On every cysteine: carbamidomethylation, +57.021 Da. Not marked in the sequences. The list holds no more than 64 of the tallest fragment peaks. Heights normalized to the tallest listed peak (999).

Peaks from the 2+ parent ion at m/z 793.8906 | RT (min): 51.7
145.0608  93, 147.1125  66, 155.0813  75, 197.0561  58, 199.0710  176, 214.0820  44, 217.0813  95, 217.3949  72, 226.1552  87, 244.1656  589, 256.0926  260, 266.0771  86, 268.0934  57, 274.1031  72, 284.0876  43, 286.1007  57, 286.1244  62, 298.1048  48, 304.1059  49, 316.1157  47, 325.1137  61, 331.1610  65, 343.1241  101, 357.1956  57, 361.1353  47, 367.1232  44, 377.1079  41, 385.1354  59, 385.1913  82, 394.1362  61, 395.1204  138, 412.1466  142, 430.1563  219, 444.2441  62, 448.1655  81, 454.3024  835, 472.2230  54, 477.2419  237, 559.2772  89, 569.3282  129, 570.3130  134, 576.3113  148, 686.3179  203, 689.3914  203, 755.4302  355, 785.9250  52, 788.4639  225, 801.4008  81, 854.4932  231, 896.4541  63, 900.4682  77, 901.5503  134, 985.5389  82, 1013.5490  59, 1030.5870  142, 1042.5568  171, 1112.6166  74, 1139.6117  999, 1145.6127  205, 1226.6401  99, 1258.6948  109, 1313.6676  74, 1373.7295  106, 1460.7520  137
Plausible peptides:
  GSESSPGMVSVDPLPK (99%)
Modifications: none
Precursor mass error: +0.6 ppm
Cleavages seen: 12 of 15
Protein match: Receptor-type tyrosine-protein phosphatase-like N (PTPRN, P56722)
Taxon: Bos taurus
Order not fixed by the main ion series: G1-S2, S10-V11, P13-L14
Ion assignments:
ion	m/z
y1+	147.1125
y2+	244.1656
y4+	454.3024
y5+	569.3282
y7+	755.4302
y8+	854.4932
y9+	985.5389
y10+	1042.5568
y11+	1139.6117
y11++	570.3130
y12+	1226.6401
y13+	1313.6676
b2+	145.0608
b3+	274.1031
b4+	361.1353
b5+	448.1655
y2-H2O+	226.1552
b3-H2O+	256.0926
b4-H2O+	343.1241
b5-H2O+	430.1563
int. PG	155.0813
int. SE-H2O	199.0710
int. SE	217.0813
int. PGM	286.1244
int. PGMV	385.1913
int. PGMVS	472.2230

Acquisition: Sample organism: Bos taurus. Sample details: material: anterior pituitary; time: 21 weeks of age. The proteins underwent trypsin digestion. Fragmentation by HCD; spectra measured on Q Exactive HF.